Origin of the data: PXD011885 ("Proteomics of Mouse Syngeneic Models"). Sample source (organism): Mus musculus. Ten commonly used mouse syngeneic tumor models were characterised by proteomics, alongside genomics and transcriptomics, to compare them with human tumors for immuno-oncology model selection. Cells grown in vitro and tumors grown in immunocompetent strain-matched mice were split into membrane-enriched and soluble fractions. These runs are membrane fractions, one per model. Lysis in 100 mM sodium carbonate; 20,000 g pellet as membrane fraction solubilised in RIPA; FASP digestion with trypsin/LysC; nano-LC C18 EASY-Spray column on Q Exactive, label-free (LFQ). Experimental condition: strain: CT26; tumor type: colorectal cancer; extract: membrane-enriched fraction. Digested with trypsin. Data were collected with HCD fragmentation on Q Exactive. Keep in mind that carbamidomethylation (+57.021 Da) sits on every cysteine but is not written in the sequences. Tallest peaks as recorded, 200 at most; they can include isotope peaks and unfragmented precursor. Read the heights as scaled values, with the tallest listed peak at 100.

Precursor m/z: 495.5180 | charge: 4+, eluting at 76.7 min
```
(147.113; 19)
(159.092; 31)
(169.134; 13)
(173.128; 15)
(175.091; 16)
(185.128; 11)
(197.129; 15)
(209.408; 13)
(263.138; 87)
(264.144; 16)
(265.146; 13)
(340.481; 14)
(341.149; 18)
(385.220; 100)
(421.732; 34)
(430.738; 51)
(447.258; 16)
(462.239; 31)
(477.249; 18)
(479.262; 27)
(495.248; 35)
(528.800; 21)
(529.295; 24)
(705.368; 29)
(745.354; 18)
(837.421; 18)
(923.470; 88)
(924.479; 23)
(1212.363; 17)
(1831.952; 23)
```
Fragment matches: 147.113 (y1+ +K), 923.470 (y7+), 462.239 (y7++), 385.220 (b3+ +RLD), 430.738 (b7++), 479.262 (b8++ +P), 528.800 (b9++ +V), 421.732 (b7-H2O++), 169.134 (int(PV-CO)), 197.129 (int(PV)), 159.092 (imm W), 924.479 (y7+ M+1)
Best match: RLDPSKYPVPENWLHK, 90%
Modified residues: none; Formula: C92H139N25O24; Calculated monoisotopic mass: 1978.0425 Da; Error: +0.2 ppm; Matched intensity: 53%; Backbone bonds with an ion: 5 of 15; From protein: Flap endonuclease 1 (Fen1, P39749); Observed mass: 1978.043 Da; Order taken from the database: R1-D3, P4-Y7, P10-H15